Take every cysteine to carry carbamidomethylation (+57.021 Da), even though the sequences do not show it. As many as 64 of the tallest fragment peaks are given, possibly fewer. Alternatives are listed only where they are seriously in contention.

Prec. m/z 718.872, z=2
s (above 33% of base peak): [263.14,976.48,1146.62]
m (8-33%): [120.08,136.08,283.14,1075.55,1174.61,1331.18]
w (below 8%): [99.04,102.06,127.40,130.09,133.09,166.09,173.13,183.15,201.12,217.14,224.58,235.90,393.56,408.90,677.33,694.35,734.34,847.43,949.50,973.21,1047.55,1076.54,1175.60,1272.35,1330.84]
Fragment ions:
- y1+ +F, 166.09
- y2+ +P, 263.14
- b5+, 677.33
- b7+ +GI, 847.43
- b8+ +E, 976.48
- b9+ +V, 1075.55
- b10+ +V, 1174.61
- a9+, 1047.55
- a10+, 1146.62
- immonium E, 102.06
- immonium F, 120.08
- immonium Y, 136.08
Sequences that fit:
- YRDELGIEVVPF (0.99)
Explained intensity: 74%
Protein match: Sulfate adenylyltransferase (MET3, A0A8S8ZFK8)
Location: 319-330
Taxon: Sordaria macrospora
Observed mass: 1435.729 Da
Peptide ends: one end was not made by the enzyme
Order not shown by the fragments: Y1-L5, G6-I7

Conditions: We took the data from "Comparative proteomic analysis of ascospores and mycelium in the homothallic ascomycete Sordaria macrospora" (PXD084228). Species sampled: Sordaria macrospora. Recorded for this sample: genotype: wild type; medium: SWG medium. Proteins were proteolysed with trypsin. The measurements used Q Exactive HF as the mass spectrometer and HCD for fragmentation.